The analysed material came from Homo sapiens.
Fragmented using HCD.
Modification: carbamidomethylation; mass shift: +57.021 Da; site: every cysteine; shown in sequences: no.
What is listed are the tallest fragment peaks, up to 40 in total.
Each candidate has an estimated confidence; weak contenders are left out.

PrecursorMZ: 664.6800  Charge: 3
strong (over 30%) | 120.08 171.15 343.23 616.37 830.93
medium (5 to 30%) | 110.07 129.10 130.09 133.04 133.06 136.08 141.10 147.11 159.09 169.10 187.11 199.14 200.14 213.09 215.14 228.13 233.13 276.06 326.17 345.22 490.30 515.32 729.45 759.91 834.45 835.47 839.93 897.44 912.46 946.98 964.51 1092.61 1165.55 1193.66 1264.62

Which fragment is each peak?
171.15 a2 | 343.23 y3 | 120.08 imm(F) | 199.14 b2 | 835.47 y7 | 129.10 y1-H2O | 759.91 y13^2+ | 897.44 y15^2+ | 147.11 y1 | 276.06 internal DC | 213.09 internal PD | 839.93 y14^2+ | 964.51 y8 | 1193.66 y10 | 133.04 imm(C(cam)) | 130.09 y1-NH3 | 946.98 y16^2+ | 326.17 internal PDL | 1092.61 y9 | 215.14 internal LT | 490.30 y4

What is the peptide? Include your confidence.
VVDCPDLTKEPFTFPVK (very high, 99%)

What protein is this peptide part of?
Ester hydrolase C11orf54 (C11orf54, Q9H0W9), residues 35 to 51.

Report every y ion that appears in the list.
y1, y3, y4, y7, y8, y9, y10, y13, y14, y15 and y16.

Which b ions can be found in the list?
b2.

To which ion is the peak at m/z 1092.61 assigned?
The ion at m/z 1092.61 is y9, corresponding to the last 9 residues (KEPFTFPVK), charge 1+.